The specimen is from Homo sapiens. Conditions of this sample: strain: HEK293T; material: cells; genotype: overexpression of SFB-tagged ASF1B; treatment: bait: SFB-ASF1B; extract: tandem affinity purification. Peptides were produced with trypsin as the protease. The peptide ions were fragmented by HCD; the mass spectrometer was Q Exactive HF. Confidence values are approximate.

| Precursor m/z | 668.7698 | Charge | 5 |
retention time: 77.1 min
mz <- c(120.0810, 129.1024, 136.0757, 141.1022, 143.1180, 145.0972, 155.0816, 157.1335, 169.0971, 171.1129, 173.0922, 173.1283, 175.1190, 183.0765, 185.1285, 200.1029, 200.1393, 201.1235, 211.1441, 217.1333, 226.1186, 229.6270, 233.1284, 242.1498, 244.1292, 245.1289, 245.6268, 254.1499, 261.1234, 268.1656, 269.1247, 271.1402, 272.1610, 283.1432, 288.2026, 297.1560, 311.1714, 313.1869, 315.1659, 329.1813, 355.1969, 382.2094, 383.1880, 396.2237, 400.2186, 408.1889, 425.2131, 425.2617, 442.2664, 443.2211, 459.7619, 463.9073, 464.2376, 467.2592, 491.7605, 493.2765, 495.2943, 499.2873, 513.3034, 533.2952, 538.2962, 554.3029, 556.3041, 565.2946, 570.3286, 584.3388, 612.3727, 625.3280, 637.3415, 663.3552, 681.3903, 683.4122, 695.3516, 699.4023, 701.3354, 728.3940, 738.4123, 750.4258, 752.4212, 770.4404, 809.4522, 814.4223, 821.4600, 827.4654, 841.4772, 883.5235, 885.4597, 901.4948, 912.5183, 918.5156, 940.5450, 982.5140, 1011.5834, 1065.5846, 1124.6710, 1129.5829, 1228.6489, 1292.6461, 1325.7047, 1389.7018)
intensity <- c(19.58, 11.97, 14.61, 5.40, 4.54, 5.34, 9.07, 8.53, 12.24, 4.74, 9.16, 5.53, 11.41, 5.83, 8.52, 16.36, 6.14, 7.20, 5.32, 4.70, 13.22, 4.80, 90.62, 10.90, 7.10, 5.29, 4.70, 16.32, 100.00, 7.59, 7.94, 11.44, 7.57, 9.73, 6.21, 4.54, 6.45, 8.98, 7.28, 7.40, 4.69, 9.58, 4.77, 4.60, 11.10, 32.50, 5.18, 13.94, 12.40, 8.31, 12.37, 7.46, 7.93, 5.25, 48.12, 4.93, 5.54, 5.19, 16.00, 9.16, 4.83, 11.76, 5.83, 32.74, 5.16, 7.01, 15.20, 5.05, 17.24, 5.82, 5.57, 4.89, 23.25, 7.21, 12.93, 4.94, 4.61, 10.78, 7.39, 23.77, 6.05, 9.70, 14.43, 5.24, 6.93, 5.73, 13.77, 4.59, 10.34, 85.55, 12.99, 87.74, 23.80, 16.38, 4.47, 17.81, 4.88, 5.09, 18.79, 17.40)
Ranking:
* AKELAVSALGAIATAAQASLLPYFPAIM[Oxidation]EHLR, probability 0.99
Theoretical neutral mass: 3338.8061 Da
Share of listed intensity explained: 63%
Bond coverage: 22 of 31
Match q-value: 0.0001
Source protein: Importin-4 (IPO4, Q8TEX9)
Annotation: 120.08 [immonium F]; 136.08 [immonium Y]; 175.12 [y1]; 200.14 [b2]; 226.12 [int ATA-H2O]; 242.15 [int ALG]; 244.13 [int ATA]; 254.15 [int SAL-H2O]; 271.14 [int AAQ]; 272.16 [int SAL]; 288.20 [y2]; 311.17 [b3-H2O]; 313.19 [int ALGA]; 315.17 [int ATAA]; 329.18 [b3]; 400.22 [int QASL]; 408.19 [int PYF]; 425.26 [y3]; 442.27 [b4]; 459.76 [y8-CH4SO++]; 463.91 [y11+++]; 464.24 [y11+++ 13C]; 491.76 [y8++]; 495.29 [b5-H2O]; 513.30 [b5]; 533.30 [y9-CH4SO++]; 554.30 [y4]; 565.29 [y9++]; 612.37 [b6]; 637.34 [y5-CH4SO]; 663.36 [y11-CH4SO++]; 681.39 [b7-H2O]; 695.35 [y11++]; 699.40 [b7]; 701.34 [y5]; 750.43 [y6-CH4SO]; 770.44 [b8]; 814.42 [y6]; 821.46 [y7-CH4SO]; 883.52 [b9]; 885.46 [y7]; 918.52 [y8-CH4SO]; 940.55 [b10]; 982.51 [y8]; 1011.58 [b11]; 1065.58 [y9-CH4SO]; 1124.67 [b12]; 1129.58 [y9]; 1228.65 [y10-CH4SO]; 1292.65 [y10]; 1325.70 [y11-CH4SO]; 1389.70 [y11]